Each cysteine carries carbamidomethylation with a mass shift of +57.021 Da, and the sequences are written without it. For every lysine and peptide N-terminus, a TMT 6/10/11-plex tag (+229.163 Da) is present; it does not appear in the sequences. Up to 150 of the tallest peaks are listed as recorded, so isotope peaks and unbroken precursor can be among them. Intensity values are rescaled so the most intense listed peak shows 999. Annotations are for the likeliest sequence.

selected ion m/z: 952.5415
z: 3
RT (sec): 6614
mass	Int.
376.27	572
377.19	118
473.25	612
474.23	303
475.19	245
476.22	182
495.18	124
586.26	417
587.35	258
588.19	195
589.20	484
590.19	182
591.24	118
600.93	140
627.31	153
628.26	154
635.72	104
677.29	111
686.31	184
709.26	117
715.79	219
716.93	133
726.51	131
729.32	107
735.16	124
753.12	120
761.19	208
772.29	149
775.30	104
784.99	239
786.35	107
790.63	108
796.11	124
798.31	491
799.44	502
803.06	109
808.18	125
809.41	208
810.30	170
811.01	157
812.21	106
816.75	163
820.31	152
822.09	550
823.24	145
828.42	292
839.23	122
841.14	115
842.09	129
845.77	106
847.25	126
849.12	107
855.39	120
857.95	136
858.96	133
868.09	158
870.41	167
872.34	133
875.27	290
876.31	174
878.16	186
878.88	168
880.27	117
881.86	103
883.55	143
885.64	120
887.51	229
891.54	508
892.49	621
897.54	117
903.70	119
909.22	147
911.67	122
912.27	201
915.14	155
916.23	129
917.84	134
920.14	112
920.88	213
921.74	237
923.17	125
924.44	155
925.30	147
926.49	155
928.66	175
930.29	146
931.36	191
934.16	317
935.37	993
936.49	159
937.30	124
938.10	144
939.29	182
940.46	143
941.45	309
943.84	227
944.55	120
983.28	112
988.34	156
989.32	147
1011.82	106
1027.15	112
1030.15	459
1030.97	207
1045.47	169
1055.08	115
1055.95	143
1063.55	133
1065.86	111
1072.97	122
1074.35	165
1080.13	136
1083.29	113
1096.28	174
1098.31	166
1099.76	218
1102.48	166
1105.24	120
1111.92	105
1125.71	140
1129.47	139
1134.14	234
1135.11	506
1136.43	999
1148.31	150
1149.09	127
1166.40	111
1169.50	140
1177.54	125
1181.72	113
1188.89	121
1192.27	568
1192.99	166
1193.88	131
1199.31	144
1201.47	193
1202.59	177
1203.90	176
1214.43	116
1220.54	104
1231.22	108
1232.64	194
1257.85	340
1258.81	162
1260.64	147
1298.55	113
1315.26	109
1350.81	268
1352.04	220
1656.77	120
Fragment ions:
y1 376.27
y2 473.25
y3 586.26
y5 820.31
y11(2+) 784.99
y12(2+) 828.42
y13(2+) 878.16
y14(2+) 934.16
y18(2+) 1134.14
b3 589.20
b6 875.27
b13(2+) 799.44
b19(2+) 1192.27
y1+i 377.19
b3+i 590.19
b6+i 876.31
Likeliest peptide: IMDATNILVSPLVYLYPDIPK with a sodium ion in place of a proton (+21.982 Da) (unlocalised)
Confidence in the match: 90%
Other possibilities: -
Protein match: Signal transducer and activator of transcription 3 (STAT3, P40763); Protein positions: 659-679; Species: Homo sapiens

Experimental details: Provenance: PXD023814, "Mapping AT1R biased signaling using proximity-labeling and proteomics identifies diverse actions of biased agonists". The sample is from Homo sapiens. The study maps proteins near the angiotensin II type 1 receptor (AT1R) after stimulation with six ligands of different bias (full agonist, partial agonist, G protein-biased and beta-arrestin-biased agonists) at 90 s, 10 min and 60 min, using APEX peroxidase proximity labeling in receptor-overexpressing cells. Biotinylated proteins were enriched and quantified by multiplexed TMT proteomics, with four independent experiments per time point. Experimental condition: material: cells (streptavidin-enriched proximity-labeled proteins); genotype: doxycycline-inducible AT1R-APEX overexpression; extract: biotin-streptavidin enrichment; method: TMT multiplexed labeling, Orbitrap. The protease here was trypsin. MS2 fragmentation method: CID. Fragment masses are of low resolution, good to about 0.5 m/z.